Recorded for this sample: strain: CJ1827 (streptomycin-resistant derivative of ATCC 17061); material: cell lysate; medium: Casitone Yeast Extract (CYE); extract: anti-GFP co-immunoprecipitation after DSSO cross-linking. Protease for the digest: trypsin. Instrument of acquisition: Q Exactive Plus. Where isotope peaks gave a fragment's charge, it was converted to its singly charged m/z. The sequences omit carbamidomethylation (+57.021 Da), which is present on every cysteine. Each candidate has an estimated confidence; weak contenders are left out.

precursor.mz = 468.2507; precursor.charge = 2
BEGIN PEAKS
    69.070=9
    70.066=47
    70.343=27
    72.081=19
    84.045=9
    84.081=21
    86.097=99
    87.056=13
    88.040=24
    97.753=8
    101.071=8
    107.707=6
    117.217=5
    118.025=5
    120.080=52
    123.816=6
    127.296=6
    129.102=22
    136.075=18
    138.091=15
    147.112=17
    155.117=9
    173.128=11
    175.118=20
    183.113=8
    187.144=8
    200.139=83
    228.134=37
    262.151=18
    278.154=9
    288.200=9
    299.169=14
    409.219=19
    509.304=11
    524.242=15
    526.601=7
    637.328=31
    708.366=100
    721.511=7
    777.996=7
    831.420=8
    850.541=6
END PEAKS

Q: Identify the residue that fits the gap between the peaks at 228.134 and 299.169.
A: That is a gap of 71.035, so it matches alanine (A) (residue mass 71.037).

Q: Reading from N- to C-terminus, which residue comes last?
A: The residue is arginine (R).

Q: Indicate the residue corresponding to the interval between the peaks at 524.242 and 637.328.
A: The gap comes to 113.086. The residue that fits is leucine or isoleucine (L/I), residue mass 113.084.

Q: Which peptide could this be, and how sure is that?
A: NLALDAYR (0.99)

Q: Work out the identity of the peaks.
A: 86.097 immonium L/I, 87.056 a1, 88.040 immonium D, 136.075 immonium Y, 175.118 y1, 200.139 a2, 228.134 b2, 299.169 b3, 409.219 y3, 524.242 y4, 637.328 y5, 708.366 y6